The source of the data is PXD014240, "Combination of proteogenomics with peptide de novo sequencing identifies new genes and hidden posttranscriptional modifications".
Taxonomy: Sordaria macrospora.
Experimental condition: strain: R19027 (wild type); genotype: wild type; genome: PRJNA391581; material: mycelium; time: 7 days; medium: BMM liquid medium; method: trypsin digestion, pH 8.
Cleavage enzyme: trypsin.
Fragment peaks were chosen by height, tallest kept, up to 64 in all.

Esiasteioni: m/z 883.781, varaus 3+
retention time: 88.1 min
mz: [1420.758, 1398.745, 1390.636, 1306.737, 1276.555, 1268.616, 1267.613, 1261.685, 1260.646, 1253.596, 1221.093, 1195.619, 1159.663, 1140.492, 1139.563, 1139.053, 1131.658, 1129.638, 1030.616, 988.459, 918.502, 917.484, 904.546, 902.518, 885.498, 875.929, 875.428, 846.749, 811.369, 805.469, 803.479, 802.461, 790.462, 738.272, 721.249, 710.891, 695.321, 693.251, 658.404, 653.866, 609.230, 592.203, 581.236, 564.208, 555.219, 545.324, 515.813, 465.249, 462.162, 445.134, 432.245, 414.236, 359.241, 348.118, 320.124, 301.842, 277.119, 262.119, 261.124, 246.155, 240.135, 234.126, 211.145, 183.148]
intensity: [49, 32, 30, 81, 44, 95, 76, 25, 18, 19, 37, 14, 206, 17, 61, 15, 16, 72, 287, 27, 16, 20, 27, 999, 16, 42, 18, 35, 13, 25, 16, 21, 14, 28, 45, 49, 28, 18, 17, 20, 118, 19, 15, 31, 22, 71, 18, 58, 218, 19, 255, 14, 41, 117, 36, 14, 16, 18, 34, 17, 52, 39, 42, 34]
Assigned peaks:
183.148,a(2)
211.145,b(2)
414.236,y(4)-H2O
432.245,y(4)
545.324,y(5)
658.404,y(6)
695.321,b(12)²⁺
802.461,y(8)
917.484,y(9)
1129.638,y(11)
1268.616,y(23)²⁺
Proposed sequence: LPYSSNSNEFIHMVIDGSLLPSTK
Assignment confidence: high
PTMs: none
Calculated mass: 2648.3156 Da
Matched intensity: 17%
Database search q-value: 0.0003
From protein: Multicopper oxidase (SMACR_09228, A0A8S8ZGI2)
Residues: 539-562
Organism: Sordaria macrospora
Measured neutral mass: 2648.321 Da
Residues whose order the peaks leave open: Y3-H12, V14-I15, G17-S18, P21-K24